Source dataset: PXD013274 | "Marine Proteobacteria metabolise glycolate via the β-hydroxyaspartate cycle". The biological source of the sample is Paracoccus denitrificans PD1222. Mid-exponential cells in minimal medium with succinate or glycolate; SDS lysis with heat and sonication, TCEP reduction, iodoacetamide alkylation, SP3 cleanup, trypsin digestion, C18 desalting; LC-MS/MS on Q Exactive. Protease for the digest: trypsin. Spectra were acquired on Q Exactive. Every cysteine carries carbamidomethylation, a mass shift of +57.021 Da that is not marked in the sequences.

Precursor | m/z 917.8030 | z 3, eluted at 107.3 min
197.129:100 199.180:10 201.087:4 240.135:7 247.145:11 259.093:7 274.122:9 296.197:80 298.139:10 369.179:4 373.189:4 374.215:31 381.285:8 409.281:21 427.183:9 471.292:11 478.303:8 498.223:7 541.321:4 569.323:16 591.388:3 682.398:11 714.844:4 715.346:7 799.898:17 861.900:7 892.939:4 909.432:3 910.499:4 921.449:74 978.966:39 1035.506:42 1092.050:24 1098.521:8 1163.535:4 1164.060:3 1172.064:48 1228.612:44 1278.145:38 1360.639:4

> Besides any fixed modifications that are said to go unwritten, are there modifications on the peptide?
No, nothing to report.

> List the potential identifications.
PVVLCILDGWGISSRPEQSAPDQAR [confident]

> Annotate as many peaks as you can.
374.215: y3
1098.521: y10
714.844: y13²⁺
799.898: y15²⁺
892.939: y16²⁺
921.449: y17²⁺
978.966: y18²⁺
1035.506: y19²⁺
1092.050: y20²⁺
1172.064: y21²⁺
1228.612: y22²⁺
1278.145: y23²⁺
197.129: b2
296.197: b3
409.281: b4
682.398: b6
910.499: b8
381.285: a4
274.122: int LC
373.189: int VLC

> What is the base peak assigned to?
The annotation at m/z 197.129 is b2, which stands for the first 2 residues (PV), charge 1+.

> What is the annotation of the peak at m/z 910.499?
At m/z 910.499 the ion is b8, which denotes the first 8 residues (PVVLCILD), charge 1+.

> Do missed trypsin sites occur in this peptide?
No.